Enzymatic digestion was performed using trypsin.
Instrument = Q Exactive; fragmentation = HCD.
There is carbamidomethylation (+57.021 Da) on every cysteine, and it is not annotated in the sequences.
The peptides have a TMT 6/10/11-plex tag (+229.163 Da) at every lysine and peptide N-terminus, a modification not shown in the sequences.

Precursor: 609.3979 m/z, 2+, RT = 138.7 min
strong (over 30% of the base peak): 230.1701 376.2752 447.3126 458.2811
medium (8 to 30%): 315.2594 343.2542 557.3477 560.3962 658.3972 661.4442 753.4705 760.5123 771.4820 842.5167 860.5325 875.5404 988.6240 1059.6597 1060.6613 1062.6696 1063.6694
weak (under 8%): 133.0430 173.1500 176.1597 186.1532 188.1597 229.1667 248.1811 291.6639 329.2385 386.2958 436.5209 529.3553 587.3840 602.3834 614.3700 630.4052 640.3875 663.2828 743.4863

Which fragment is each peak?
{"y1 +K": 376.2752, "y2 +A": 447.3126, "y3 +L": 560.3962, "y4 +T": 661.4442, "y5 +V": 760.5123, "y6 +D": 875.5404, "b1 +L": 343.2542, "b2 +D": 458.2811, "b3 +V": 557.3477, "b4 +T": 658.3972, "b5 +L": 771.4820, "b6 +A": 842.5167, "y5-17": 743.4863, "b4-18": 640.3875, "b5-18": 753.4705, "a1": 315.2594, "a3": 529.3553, "a4": 630.4052, "tag ion": 230.1701}

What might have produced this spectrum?
#1 LDVTLAK, almost certain, 99%

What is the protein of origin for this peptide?
Microtubule-associated protein 4 (MAP4, P27816), residues 284 to 290.

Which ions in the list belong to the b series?
b1, b2, b3, b4, b5 and b6.

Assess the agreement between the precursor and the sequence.
Taking 609.3971 as the calculated m/z, the error equals +1.3 ppm.

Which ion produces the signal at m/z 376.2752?
m/z 376.2752 is labelled y1, which refers to the last residue (K), charge 1+.